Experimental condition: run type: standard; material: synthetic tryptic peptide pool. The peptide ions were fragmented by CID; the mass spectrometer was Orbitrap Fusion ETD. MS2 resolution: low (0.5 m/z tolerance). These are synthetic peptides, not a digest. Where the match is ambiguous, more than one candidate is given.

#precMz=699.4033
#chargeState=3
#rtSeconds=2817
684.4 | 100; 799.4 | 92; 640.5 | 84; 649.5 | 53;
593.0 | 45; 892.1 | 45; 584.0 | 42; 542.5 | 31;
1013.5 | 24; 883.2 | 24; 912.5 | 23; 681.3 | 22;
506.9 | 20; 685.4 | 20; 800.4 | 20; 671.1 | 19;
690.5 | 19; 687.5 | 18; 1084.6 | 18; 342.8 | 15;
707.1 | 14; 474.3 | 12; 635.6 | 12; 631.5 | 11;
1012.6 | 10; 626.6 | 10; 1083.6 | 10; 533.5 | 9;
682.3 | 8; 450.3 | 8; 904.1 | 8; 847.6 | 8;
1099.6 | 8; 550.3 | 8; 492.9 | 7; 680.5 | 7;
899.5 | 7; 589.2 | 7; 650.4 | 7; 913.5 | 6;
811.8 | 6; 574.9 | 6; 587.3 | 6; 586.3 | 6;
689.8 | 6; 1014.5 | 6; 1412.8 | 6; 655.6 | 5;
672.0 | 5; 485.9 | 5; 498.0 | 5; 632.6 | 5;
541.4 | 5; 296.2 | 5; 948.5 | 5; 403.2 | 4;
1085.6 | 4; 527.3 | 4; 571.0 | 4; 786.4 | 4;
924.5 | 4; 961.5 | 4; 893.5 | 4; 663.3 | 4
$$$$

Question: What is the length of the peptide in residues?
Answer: Length: 19 residues.

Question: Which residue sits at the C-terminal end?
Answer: That is arginine (R).

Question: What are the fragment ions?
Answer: 403.2 y3 +LDR, 474.3 y4 +A, 587.3 y5 +L, 684.4 y6 +P, 342.8 y6 2+, 799.4 y7 +D, 912.5 y8 +L, 1013.5 y9 +T, 1084.6 y10 +A, 892.1 y16 2+, 948.5 y17 2+ +I, 786.4 b7, 899.5 b8 +L, 450.3 b8 2+, 1012.6 b9 +L, 506.9 b9 2+, 1083.6 b10 +A, 542.5 b10 2+, 593.0 b11 2+ +T, 649.5 b12 2+ +L, 1412.8 b13 +D, 707.1 b13 2+, 847.6 b16 2+ +PLA, 904.1 b17 2+ +L, 961.5 b18 2+ +D, 883.2 y16-H2O 2+, 296.2 b3-H2O, 533.5 b10-H2O 2+, 584.0 b11-H2O 2+, 640.5 b12-H2O 2+, 685.4 y6 isotope, 800.4 y7 isotope, 913.5 y8 isotope, 1014.5 y9 isotope, 1085.6 y10 isotope

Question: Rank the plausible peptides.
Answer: LSIPHTHLLATLDPLALDR - secure

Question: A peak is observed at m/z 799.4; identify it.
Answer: Ion y7 is the peak at m/z 799.4: the last 7 residues (DPLALDR), charge 1+.

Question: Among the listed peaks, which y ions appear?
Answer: y3, y4, y5, y6, y7, y8, y9, y10, y16 and y17.

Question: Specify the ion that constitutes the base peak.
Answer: The peak at m/z 684.4 is assigned to y6, which represents the last 6 residues (PLALDR), charge 1+.

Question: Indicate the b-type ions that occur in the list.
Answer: b7, b8, b9, b10, b11, b12, b13, b16, b17 and b18.